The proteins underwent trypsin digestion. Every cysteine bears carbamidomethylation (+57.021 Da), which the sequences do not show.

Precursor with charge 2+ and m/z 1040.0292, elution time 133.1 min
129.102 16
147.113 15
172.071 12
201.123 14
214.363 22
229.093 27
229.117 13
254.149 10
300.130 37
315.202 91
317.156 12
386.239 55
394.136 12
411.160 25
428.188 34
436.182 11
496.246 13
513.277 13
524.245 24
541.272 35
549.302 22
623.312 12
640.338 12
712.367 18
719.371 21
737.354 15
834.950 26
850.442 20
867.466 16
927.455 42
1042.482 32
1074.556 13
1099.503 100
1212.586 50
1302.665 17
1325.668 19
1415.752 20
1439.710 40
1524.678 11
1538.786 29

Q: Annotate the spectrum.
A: 147.113 y1 +K | 315.202 y3 +PA | 386.239 y4 +A | 549.302 y5 +Y | 712.367 y6 +Y | 927.455 y9 +GSA | 1042.482 y10 +D | 1099.503 y11 +G | 1212.586 y12 +L | 1325.668 y13 +L | 1439.710 y14 +N | 1538.786 y15 +V | 172.071 b2 +NG | 229.093 b3 +G | 300.130 b4 +A | 428.188 b5 +Q | 541.272 b6 +I | 640.338 b7 +V | 867.466 b9 +NL | 129.102 y1-H2O | 201.123 y2-NH3 | 411.160 b5-NH3 | 524.245 b6-NH3 | 623.312 b7-NH3 | 737.354 b8-NH3 | 850.442 b9-NH3 | 513.277 a6

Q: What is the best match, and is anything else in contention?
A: NGGAQIVNLLGDGSAYYAPAK
Est. probability: 99%

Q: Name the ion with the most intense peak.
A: m/z 1099.503 is assigned as y11, that is, the last 11 residues (GDGSAYYAPAK), charge 1+.

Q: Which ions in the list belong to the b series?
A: b2, b3, b4, b5, b6, b7 and b9.

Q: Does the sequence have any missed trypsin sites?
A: It has none.

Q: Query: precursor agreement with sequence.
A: That is an error of +0.3 ppm, since the calculated m/z is 1040.0289.